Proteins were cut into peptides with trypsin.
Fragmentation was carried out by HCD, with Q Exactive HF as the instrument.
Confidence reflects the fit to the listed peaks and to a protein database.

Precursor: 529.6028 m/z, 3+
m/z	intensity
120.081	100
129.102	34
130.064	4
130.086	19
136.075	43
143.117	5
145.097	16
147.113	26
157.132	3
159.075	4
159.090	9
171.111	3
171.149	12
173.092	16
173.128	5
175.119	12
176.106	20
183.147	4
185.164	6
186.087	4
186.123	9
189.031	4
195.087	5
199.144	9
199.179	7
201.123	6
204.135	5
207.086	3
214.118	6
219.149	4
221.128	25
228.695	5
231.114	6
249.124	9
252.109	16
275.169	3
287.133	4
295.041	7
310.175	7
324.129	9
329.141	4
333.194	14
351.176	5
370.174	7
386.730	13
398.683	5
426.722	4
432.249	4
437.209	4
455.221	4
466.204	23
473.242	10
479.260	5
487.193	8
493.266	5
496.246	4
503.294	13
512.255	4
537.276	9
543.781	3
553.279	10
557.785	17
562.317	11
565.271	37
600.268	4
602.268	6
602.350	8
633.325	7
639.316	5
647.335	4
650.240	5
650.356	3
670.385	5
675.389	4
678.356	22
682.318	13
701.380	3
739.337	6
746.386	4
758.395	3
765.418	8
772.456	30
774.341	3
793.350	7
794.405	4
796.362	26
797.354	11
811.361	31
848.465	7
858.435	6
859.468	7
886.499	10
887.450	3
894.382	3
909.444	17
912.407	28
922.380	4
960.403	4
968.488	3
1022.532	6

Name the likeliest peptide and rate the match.
HNVDVLLGHEYYK
Certainty: 99%

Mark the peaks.
147.113	y1+
310.175	y2+
473.242	y3+
739.337	y5+
370.174	y5++
796.362	y6+
398.683	y6++
909.444	y7+
455.221	y7++
1022.532	y8+
252.109	b2+
351.176	b3+
466.204	b4+
565.271	b5+
678.356	b6+
848.465	b8+
493.266	b9++
557.785	b10++
639.316	b11++
129.102	y1-H2O+
130.086	y1-NH3+
968.488	b9-NH3+
537.276	a5+
650.356	a6+
324.129	GHE internal
487.193	GHEY internal
136.075	Imm-Y

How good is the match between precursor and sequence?
Theory gives m/z 529.6036; the error is then -1.5 ppm.

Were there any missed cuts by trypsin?
No missed cleavages.

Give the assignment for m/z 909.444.
The m/z 909.444 peak is y7+, meaning the last 7 residues (LGHEYYK), charge 1+.